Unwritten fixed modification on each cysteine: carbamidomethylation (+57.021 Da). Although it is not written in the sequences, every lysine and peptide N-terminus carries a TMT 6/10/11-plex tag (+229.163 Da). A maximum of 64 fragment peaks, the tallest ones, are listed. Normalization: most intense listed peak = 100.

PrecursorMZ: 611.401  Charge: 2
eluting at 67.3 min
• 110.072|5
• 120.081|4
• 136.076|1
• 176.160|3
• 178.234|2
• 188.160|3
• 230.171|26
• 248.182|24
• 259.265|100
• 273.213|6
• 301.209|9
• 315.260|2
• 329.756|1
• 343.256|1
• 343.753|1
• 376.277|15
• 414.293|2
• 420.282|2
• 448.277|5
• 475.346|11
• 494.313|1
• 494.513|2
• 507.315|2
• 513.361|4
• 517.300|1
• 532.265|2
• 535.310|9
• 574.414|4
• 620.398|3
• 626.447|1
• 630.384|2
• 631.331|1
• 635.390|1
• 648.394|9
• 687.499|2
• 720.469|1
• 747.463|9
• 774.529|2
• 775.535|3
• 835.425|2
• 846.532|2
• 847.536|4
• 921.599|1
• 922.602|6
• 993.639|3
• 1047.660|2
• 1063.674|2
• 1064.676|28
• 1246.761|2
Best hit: AFSLVVK [99%]
Molecular formula: C53[13C]8H102N10[15N]2O13
Cleavages seen: 6 of 6
Protein match: Poly(glycerol-phosphate) alpha-glucosyltransferase (tagE, P13484)
Location: 368-374
Precursor neutral mass: 1220.787 Da
Residues the ladder does not order: none
Assignments:
• 110.072|5 [none]
• 120.081|4 [imm F]
• 136.076|1 [none]
• 176.160|3 [none]
• 178.234|2 [none]
• 188.160|3 [none]
• 230.171|26 [tag ion]
• 248.182|24 [none]
• 259.265|100 [none]
• 273.213|6 [a1]
• 301.209|9 [b1]
• 315.260|2 [none]
• 329.756|1 [none]
• 343.256|1 [none]
• 343.753|1 [none]
• 376.277|15 [y1]
• 414.293|2 [none]
• 420.282|2 [a2]
• 448.277|5 [b2]
• 475.346|11 [y2]
• 494.313|1 [none]
• 494.513|2 [none]
• 507.315|2 [a3]
• 513.361|4 [none]
• 517.300|1 [b3-H2O]
• 532.265|2 [none]
• 535.310|9 [b3]
• 574.414|4 [y3]
• 620.398|3 [a4]
• 626.447|1 [none]
• 630.384|2 [b4-H2O]
• 631.331|1 [none]
• 635.390|1 [none]
• 648.394|9 [b4]
• 687.499|2 [y4]
• 720.469|1 [none]
• 747.463|9 [b5]
• 774.529|2 [y5]
• 775.535|3 [none]
• 835.425|2 [none]
• 846.532|2 [b6]
• 847.536|4 [none]
• 921.599|1 [y6]
• 922.602|6 [none]
• 993.639|3 [none]
• 1047.660|2 [none]
• 1063.674|2 [none]
• 1064.676|28 [none]
• 1246.761|2 [none]

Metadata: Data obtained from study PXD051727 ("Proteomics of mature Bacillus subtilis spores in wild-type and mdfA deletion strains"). Biological source: Bacillus subtilis PY79. Experimental condition: strain: PY79; material: mature spores; extract: high pH reversed-phase peptide fraction; fraction: 8. Digestion: trypsin. The experiment used Orbitrap Fusion as its mass spectrometer.